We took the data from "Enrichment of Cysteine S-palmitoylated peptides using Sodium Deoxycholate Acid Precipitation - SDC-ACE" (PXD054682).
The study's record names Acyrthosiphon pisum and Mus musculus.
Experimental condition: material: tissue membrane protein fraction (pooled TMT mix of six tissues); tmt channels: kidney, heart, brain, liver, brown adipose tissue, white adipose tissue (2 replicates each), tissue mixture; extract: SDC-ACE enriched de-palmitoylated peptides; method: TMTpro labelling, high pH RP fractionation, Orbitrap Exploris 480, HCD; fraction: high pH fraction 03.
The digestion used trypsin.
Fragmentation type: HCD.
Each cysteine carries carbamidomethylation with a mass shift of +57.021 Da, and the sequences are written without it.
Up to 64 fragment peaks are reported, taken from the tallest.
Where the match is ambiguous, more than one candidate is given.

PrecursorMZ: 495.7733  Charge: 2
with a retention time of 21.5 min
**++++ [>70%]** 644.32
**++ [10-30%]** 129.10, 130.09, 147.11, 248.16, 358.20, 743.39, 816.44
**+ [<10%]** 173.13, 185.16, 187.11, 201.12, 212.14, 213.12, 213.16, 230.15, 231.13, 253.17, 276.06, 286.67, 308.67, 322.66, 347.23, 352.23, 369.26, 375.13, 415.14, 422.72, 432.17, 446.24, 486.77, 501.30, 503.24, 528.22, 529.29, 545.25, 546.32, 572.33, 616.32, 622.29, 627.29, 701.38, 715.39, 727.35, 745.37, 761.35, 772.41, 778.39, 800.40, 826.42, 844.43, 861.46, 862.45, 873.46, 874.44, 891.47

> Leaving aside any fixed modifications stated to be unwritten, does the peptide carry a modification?
No, none.

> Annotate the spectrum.
129.10 y1-H2O, 130.09 y1-NH3, 147.11 y1, 173.13 VT-CO internal, 185.16 a2, 201.12 VT internal, 213.16 b2, 230.15 y2-H2O, 231.13 y2-NH3, 248.16 y2, 276.06 CD internal, 322.66 b5²⁺, 347.23 y3, 352.23 b3-NH3, 369.26 b3, 375.13 CDV internal, 422.72 b7²⁺, 432.17 RCD internal, 446.24 y7²⁺, 486.77 p-H2O²⁺, 501.30 a4, 529.29 b4, 545.25 LRCD internal, 616.32 a5, 622.29 y5, 627.29 b5-NH3, 644.32 b5, 715.39 a6, 743.39 b6, 761.35 y6-NH3, 778.39 y6, 816.44 a7, 826.42 b7-H2O, 844.43 b7, 873.46 y7-H2O, 874.44 y7-NH3, 891.47 y7

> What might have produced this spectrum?
VLRCDVTK
Certainty: 99%
Lower-ranked matches: none close

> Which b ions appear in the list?
b2, b3, b4, b5, b6 and b7.

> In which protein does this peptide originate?
Indolethylamine N-methyltransferase (Inmt, P40936, Mus musculus), residues 139 to 146.